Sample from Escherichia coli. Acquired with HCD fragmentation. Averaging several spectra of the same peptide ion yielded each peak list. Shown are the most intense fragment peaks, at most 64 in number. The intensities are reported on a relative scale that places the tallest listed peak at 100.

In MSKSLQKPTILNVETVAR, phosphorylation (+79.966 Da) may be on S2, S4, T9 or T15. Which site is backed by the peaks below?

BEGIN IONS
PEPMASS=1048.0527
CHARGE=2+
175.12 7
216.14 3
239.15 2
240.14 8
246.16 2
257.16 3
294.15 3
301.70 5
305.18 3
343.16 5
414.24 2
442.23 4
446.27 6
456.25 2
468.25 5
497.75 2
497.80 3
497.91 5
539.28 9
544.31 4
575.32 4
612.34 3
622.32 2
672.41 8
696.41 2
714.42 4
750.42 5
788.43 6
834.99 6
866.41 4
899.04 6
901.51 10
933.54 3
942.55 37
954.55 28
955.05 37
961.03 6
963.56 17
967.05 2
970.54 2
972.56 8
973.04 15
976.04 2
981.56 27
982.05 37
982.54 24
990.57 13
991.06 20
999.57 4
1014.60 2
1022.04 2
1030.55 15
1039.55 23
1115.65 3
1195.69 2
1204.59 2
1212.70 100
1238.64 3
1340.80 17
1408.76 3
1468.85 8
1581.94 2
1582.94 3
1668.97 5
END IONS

Supporting ion data: y15(2+) at 834.99, y16(2+) at 899.04 and y15 at 1668.97. Fit: S2, not S4. The signal assigned to y11 at 1212.70, y12 at 1340.80 and y13 at 1468.85 is compatible with S2 and not with T9. Compatible with y8 at 901.51, y11 at 1212.70 and y12 at 1340.80: S2. Not compatible: T15. S2 bears the modification, and the peptide is MS(ph)KSLQKPTILNVETVAR.

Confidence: secure
Annotated peaks:
175.12	y1
246.16	y2
343.16	NVE internal
446.27	y4
456.25	LNVE internal
575.32	y5
788.43	y7
834.99	y15(2+)
899.04	y16(2+)
901.51	y8
933.54	y17-98(2+)
982.54	y17(2+)
1014.60	y9
1039.55	parent-17(2+)
1115.65	y10
1212.70	y11
1340.80	y12
1468.85	y13
1581.94	y14
1582.94	y14 M+1
1668.97	y15